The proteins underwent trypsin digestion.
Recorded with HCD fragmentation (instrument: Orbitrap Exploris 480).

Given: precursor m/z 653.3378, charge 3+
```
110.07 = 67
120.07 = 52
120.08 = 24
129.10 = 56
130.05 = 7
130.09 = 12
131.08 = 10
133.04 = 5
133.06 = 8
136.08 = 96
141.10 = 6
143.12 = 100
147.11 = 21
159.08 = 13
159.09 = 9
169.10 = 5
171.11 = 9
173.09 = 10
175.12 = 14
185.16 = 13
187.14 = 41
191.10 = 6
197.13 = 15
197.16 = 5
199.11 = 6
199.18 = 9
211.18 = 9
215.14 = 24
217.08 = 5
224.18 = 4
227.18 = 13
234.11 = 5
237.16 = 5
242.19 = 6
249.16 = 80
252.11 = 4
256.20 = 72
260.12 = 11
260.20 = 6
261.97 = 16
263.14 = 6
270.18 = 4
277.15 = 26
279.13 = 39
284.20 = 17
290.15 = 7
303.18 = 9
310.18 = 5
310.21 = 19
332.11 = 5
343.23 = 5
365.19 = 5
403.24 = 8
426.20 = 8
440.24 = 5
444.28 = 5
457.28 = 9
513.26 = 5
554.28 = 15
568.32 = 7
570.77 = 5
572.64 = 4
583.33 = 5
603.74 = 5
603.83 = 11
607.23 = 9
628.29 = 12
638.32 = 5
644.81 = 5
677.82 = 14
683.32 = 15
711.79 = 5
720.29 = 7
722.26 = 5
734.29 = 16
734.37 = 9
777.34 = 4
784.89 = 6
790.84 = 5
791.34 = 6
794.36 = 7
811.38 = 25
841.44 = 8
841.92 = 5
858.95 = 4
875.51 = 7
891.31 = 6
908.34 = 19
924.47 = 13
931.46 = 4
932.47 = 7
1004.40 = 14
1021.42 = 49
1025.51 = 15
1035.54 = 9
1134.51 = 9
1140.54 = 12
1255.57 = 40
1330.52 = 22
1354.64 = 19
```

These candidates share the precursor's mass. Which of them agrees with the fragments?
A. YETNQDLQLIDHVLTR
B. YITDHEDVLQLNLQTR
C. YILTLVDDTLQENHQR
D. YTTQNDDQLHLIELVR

C, that is, YILTLVDDTLQENHQR. The b and y ions that match come to 2 for A, 4 for B, 19 for C and 1 for D.

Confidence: 99%
Ions assigned: 175.12 is y1 +R, 303.18 is y2 +Q, 440.24 is y3 +H, 554.28 is y4 +N, 683.32 is y5 +E, 811.38 is y6 +Q, 924.47 is y7 +L, 1025.51 is y8 +T, 513.26 is y8^2, 1140.54 is y9 +D, 570.77 is y9^2, 1255.57 is y10 +D, 628.29 is y10^2, 1354.64 is y11 +V, 677.82 is y11^2, 734.37 is y12^2 +L, 784.89 is y13^2 +T, 841.44 is y14^2 +L, 277.15 is b2 +YI, 794.36 is y6-NH3, 249.16 is a2, 332.11 is int DDT, 110.07 is imm. H, 136.08 is imm. Y